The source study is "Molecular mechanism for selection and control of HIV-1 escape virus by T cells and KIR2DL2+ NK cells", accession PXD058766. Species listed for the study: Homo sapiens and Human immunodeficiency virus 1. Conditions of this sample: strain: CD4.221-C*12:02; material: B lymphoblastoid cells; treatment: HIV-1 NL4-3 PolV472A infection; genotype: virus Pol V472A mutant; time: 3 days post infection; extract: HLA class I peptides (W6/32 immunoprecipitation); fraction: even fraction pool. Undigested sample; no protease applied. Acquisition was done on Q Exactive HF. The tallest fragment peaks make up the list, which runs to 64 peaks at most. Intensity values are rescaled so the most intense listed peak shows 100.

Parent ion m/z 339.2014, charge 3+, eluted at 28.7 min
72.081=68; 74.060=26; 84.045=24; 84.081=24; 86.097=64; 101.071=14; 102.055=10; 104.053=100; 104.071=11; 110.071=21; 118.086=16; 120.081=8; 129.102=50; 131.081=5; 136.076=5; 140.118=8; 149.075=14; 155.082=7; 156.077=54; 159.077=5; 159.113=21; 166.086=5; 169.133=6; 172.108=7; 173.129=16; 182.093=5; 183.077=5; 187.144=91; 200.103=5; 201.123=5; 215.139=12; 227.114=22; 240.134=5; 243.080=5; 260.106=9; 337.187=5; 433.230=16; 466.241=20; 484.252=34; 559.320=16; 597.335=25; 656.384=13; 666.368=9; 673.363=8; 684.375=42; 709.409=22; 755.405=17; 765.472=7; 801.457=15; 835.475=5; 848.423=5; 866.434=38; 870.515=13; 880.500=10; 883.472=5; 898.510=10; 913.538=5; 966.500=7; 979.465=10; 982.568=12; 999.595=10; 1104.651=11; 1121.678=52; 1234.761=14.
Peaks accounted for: 118.086 (y1), 559.320 (y5), 673.363 (y6), 337.187 (y6 2+), 801.457 (y7), 215.139 (b2), 898.510 (b8), 201.123 (y2-H2O), 880.500 (b8-H2O), 74.060 (a1), 187.144 (a2), 870.515 (a8), 72.081 (imm(V)), 84.081 (imm(K-NH3)), 86.097 (imm(L/I))
Assignment: TIKNPRSTV
How sure: confident, 99%
Close rivals: -
Modified residues: none; Elemental formula: C43H78N14O14; Monoisotopic mass: 1014.5822 Da; Precursor error: +0.2 ppm; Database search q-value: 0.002; Protein: T-complex protein 1 subunit eta (CCT7, Q99832); Residues: 519-527; Species: Homo sapiens; Residues whose order the peaks leave open: T1-I2, P5-T8